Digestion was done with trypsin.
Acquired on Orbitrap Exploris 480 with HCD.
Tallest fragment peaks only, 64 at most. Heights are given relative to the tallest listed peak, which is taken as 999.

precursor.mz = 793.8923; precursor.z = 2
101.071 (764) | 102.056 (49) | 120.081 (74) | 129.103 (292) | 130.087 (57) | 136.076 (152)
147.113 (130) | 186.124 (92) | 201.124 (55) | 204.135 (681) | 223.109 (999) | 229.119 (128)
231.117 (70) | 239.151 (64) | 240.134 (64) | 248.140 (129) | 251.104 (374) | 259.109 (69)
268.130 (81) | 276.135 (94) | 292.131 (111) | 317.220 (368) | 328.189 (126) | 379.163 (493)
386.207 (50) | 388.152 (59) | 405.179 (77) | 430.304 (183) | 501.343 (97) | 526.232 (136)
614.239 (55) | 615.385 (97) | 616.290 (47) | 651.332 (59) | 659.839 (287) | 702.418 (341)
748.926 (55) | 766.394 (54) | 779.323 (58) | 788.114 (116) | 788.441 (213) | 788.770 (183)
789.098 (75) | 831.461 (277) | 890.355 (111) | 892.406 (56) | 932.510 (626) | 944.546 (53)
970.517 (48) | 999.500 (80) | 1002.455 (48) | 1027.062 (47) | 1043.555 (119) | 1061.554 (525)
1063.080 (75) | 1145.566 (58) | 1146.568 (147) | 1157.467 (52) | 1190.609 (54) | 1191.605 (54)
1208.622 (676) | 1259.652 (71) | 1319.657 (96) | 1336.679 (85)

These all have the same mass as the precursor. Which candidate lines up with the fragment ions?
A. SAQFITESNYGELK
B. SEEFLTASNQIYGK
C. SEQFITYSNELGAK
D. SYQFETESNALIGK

Option: D; peptide: SYQFETESNALIGK.

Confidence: 99%
Peak annotations:
- immonium Q, 101.07
- immonium E, 102.06
- immonium F, 120.08
- y1-H2O, 129.10
- y1-NH3, 130.09
- immonium Y, 136.08
- y1, 147.11
- y2-H2O, 186.12
- y2, 204.14
- a2, 223.11
- int QF-CO, 248.14
- b2, 251.10
- int QF, 276.14
- int YQ, 292.13
- y3, 317.22
- b3, 379.16
- int SNAL, 386.21
- int QFE, 405.18
- y4, 430.30
- y5, 501.34
- b4, 526.23
- y6, 615.39
- y12-H2O^2, 659.84
- y7, 702.42
- y8, 831.46
- y9, 932.51
- y10, 1061.55
- y11-H2O, 1190.61
- y11-NH3, 1191.61
- y11, 1208.62
- y12-NH3, 1319.66
- y12, 1336.68